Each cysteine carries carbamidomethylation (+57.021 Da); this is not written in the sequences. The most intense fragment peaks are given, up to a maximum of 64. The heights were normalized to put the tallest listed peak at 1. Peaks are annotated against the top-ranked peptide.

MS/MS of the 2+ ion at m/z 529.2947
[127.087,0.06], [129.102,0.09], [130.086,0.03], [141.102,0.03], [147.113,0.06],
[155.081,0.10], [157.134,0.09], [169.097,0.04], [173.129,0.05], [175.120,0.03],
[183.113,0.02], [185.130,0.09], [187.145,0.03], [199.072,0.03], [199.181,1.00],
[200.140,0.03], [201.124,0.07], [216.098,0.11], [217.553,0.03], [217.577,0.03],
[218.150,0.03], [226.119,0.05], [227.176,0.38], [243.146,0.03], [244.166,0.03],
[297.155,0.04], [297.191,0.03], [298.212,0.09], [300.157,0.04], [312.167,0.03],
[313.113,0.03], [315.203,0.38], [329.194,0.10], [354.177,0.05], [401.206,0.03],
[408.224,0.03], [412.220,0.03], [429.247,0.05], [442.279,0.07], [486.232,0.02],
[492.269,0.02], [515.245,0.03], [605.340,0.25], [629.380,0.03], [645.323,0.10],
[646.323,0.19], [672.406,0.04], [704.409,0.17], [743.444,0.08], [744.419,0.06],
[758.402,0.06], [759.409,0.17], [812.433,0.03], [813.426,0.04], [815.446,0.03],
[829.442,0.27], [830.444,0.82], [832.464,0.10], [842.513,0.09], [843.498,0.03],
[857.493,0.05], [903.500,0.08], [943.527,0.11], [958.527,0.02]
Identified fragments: y(1) 175.120; y(3) 329.194; y(4) 442.279; y(5) 605.340; y(6) 704.409; y(7) 832.464; y(8) 903.500; b(2) 155.081; b(3) 226.119; b(4) 354.177; y(3)-NH3 312.167; y(7)-NH3 815.446; y(7)-NH3++ 408.224; y(9)-NH3++ 492.269; a(2) 127.087
What it could be: {"GPAQVYLPGR": 0.99}
Chemical formula: C48H76N14O13
Explained intensity: 18%
Specificity: one end was not made by the enzyme
Order not shown by the fragments: G1-P2, P8-G9

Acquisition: The sample was prepared from Homo sapiens. Proteolysis was carried out with trypsin. Fragmentation: HCD; instrument: Q Exactive.